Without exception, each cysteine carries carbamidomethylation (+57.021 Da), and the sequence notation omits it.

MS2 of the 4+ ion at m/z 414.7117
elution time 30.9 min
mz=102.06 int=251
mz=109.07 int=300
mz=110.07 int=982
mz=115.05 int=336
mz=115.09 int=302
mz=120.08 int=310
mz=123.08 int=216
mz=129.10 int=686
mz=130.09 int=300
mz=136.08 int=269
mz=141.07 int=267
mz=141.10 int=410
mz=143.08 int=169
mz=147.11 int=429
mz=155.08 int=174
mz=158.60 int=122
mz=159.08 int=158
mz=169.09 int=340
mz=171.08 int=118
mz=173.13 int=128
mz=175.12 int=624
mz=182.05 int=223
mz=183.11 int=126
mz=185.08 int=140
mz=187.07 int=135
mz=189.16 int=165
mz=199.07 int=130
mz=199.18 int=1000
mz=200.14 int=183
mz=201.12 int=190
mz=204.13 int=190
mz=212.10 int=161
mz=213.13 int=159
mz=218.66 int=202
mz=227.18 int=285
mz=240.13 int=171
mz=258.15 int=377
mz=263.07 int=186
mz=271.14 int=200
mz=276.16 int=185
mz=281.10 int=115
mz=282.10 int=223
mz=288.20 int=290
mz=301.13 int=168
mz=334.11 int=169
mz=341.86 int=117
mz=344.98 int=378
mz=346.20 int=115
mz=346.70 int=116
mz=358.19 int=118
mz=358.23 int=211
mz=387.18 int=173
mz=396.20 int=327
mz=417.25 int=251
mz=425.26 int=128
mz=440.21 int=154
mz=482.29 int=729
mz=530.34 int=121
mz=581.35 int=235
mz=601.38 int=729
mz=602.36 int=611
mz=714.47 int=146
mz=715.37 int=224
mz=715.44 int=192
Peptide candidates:
1. ADM[+15.9949]LEK[+114.0429]EQVGHIR 0.99
Molecular formula: C68H114N22O24S; Monoisotopic mass: 1654.8097 Da; Error: +4.8 ppm; Bond coverage: 7 of 12; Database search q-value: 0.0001; From protein: Serine/threonine-protein kinase 38 (STK38, Q15208); Location: 123-135; Measured neutral mass: 1654.818 Da
Peaks accounted for:
- immonium H, 110.07
- y(4), 482.29
- y(1), 175.12
- y(2), 288.20
- immonium E, 102.06
- y(5), 581.35
- b(3), 334.11
- y(3)^2, 213.13
- a(2), 159.08
- b(2), 187.07
- y(3), 425.26
- y(6)-NH3^2, 346.70

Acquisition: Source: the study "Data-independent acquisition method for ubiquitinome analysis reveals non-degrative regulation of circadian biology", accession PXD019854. This one is from Homo sapiens. The sample: strain: U2OS; material: cells; treatment: MG132 (proteasome inhibitor); dose: 10 µM; time: 4 h; medium: DMEM with 10% fetal bovine serum; extract: diGly (K-ε-GG) antibody enrichment; fraction: pool P1. Cleavage enzyme: trypsin. The instrument in this experiment was Q Exactive; ions were fragmented by HCD.